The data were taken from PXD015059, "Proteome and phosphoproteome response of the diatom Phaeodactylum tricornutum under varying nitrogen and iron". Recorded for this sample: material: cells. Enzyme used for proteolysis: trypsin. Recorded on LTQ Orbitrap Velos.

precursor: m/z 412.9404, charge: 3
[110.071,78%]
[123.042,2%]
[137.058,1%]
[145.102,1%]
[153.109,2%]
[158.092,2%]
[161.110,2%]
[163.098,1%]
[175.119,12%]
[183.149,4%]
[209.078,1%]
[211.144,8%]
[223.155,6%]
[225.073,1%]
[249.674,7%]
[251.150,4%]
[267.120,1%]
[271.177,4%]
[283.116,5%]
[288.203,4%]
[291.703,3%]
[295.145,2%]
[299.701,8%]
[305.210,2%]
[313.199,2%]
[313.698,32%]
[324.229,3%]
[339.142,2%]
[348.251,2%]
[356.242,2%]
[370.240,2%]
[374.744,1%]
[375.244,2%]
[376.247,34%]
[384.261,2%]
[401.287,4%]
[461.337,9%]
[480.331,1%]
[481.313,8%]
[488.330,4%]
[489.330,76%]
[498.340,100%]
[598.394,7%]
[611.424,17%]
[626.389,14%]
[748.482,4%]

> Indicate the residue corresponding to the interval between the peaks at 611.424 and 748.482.
Difference 137.058, in line with histidine (H) (residue mass 137.059).

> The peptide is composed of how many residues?
Peptide length = 8 residues.

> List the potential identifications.
(+304.21)-ALHIPLLR
Confidence: 0.99

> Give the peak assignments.
immonium H = 110.07, y1-17 = 158.09, y1 = 175.12, IP-28 internal = 183.15, IP internal = 211.14, LH-28 internal = 223.16, y4^2+ = 249.67, LH internal = 251.15, y2-17 = 271.18, y2 = 288.20, tag ion = 305.21, b3^2+ = 313.70, IPL internal = 324.23, a1 = 348.25, b4^2+ = 370.24, y6^2+ = 374.74, b1 = 376.25, y3-17 = 384.26, y3 = 401.29, a2 = 461.34, y4-18 = 480.33, y4-17 = 481.31, b2 = 489.33, y4 = 498.34, a3 = 598.39, y5 = 611.42, b3 = 626.39, y6 = 748.48

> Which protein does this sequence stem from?
Clu domain-containing protein (PHATRDRAFT_43732, B7FT97), residues 1147 to 1154.

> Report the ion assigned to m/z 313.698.
The m/z 313.698 peak is b3^2+, meaning the first 3 residues (ALH), charge 2+.